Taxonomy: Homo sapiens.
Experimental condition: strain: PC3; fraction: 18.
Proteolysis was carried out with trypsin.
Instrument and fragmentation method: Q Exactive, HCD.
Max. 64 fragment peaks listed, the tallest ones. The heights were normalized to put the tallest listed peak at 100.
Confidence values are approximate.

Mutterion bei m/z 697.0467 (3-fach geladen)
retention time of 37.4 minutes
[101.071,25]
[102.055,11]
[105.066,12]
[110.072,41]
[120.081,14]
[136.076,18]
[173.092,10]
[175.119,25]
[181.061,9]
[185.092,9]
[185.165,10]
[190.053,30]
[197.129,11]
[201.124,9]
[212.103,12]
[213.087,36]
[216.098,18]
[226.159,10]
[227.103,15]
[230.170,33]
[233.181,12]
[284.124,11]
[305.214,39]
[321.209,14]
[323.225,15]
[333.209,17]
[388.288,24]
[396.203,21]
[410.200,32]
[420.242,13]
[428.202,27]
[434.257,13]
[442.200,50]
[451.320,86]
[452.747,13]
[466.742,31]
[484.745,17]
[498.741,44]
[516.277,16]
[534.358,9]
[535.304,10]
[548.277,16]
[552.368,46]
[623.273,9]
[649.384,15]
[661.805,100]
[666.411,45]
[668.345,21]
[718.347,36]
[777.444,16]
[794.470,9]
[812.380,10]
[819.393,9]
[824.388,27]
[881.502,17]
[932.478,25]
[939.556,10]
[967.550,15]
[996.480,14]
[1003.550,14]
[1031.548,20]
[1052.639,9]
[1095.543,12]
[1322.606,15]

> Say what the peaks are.
451.320 y1, 552.368 y2, 666.411 y3, 794.470 y4, 881.502 y5, 190.053 b1, 442.200 b7²⁺, 996.480 b8, 498.741 b8²⁺, 1095.543 b9, 548.277 b9²⁺, 534.358 y2-H2O, 649.384 y3-NH3, 777.444 y4-NH3, 623.273 b5-CH4SO, 819.393 b7-CH4SO, 932.478 b8-CH4SO, 1031.548 b9-CH4SO, 101.071 imm. Q, 110.072 imm. H, 305.214 intact tag

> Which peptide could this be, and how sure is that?
[+42.0106]-M[+15.9949]M[+15.9949]GHRPVLVLSQNTK[+304.2071]
Estimated confidence: secure

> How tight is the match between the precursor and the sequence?
Referenced to the computed m/z of 697.0454, the error is +1.8 ppm.

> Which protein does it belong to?
T-complex protein 1 subunit gamma (CCT3, P49368), residues 1 to 15.

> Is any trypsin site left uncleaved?
There are none.